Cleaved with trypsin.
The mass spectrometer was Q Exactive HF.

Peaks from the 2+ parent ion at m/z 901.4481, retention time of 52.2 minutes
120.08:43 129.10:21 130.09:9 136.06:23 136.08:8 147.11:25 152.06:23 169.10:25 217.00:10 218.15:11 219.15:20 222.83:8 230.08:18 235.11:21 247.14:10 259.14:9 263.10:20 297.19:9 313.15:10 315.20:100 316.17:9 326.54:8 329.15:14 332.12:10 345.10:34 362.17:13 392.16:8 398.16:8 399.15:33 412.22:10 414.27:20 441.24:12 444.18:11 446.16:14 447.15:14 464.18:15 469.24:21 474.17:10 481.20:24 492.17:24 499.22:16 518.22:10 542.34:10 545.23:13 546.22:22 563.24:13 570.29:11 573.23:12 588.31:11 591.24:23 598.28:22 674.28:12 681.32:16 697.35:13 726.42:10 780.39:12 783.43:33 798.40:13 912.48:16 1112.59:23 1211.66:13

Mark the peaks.
120.08: Imm-F, 129.10: y1-H2O, 130.09: y1-NH3, 147.11: y1, 169.10: internal PA, 218.15: y2, 219.15: internal FV-CO, 230.08: b3, 235.11: internal DF-CO, 247.14: internal FV, 263.10: internal DF, 297.19: y3-H2O, 313.15: internal PSGA, 315.20: y3, 345.10: b4, 362.17: internal DFV, 414.27: y4, 464.18: a5, 474.17: b5-H2O, 492.17: b5, 542.34: y6, 573.23: b6-H2O, 591.24: b6, 726.42: y8, 783.43: y9, 912.48: y10, 1112.59: y12, 1211.66: y13

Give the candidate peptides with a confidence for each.
GGDDFVVTVEGPSGAVPAK
ID confidence: firm, 99%

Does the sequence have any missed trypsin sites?
Missed cleavages: none.